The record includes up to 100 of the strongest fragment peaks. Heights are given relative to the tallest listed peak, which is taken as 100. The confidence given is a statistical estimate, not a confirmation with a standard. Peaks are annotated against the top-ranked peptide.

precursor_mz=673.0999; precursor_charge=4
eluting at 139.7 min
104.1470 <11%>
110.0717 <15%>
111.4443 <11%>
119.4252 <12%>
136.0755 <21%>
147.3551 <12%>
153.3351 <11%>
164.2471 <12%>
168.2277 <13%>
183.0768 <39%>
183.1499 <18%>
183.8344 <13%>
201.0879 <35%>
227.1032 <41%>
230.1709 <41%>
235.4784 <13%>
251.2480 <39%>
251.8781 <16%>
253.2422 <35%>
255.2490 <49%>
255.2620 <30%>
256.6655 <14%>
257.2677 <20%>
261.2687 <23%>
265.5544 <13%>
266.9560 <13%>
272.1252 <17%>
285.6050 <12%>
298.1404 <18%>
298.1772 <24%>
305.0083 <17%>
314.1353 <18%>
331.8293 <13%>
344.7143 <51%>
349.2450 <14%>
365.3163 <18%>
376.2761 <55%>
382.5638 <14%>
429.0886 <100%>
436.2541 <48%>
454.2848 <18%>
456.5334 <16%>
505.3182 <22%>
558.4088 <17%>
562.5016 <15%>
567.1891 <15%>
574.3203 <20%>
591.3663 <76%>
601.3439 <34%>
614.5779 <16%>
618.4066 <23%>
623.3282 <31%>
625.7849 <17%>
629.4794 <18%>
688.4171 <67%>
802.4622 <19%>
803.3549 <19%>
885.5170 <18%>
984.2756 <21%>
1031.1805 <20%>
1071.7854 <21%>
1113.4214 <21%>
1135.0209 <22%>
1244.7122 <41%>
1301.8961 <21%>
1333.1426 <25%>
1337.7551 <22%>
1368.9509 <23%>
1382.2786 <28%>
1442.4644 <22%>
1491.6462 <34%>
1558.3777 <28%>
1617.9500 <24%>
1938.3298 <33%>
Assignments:
376.2761  y1
591.3663  y3
688.4171  y4
344.7143  y4(2+)
201.0879  b2
272.1252  b3
183.0768  b2-H2O
110.0717  imm(H)
230.1709  whole tag
Call: [+42.0106]-SAAGNNPFQHIVEPLSPEAPSQK[+229.1629], toss-up
Measured neutral mass: 2688.370 Da

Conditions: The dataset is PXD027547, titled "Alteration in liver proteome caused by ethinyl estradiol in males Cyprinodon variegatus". The biological material was derived from Cyprinodon variegatus. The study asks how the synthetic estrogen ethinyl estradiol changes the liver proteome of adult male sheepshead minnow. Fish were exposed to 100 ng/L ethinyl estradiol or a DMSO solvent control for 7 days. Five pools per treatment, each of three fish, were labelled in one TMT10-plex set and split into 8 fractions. Sample details: run type: fraction series; material: liver; sex: male; TMT mix: 5 ethinyl estradiol 100 ng/L pools and 5 solvent control (DMSO) pools; time: 7 days exposure. Peptides were produced with trypsin as the protease. Mass spectrometer: LTQ Orbitrap Elite.